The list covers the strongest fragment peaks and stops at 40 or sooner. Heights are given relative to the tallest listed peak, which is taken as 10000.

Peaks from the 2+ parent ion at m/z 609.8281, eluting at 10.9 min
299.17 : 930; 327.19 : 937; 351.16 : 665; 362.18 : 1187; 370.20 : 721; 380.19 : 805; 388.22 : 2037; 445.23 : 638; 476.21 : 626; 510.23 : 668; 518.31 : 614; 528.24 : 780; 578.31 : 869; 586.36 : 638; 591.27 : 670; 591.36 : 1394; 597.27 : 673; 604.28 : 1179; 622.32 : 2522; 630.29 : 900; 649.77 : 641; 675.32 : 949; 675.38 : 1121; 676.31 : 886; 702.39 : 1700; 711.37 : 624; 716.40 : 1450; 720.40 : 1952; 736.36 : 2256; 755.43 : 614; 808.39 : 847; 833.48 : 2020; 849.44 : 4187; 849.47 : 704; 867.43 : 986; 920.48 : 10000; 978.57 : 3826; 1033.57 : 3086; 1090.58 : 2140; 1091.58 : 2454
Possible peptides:
#1 GAGIALNDNFVK, 0.99
PTMs: none
Formula: C54H87N15O17
Monoisotopic mass: 1217.6404 Da
Precursor error: +1.0 ppm
Explained intensity: 48%
Precursor neutral mass: 1217.642 Da
Termini: one end was not made by the enzyme
Residues the ladder does not order: G1-A2, D8-K12
Matched peaks:
- 299.17: b4
- 370.20: b5
- 476.21: int. DNFV
- 622.32: y5
- 736.36: y6
- 808.39: b9-H2O
- 849.44: y7
- 920.48: y8
- 1033.57: y9
- 1090.58: y10
- 1091.58: y10 iso1

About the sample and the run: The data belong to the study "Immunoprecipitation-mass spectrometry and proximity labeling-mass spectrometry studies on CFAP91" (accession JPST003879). Species sampled: Mus musculus. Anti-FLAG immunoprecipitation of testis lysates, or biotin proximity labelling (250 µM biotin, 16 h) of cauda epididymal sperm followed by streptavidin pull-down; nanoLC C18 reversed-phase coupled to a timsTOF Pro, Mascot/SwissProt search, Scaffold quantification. Sample details: method: nanoLC-MS/MS, timsTOF Pro. Digestion: trypsin.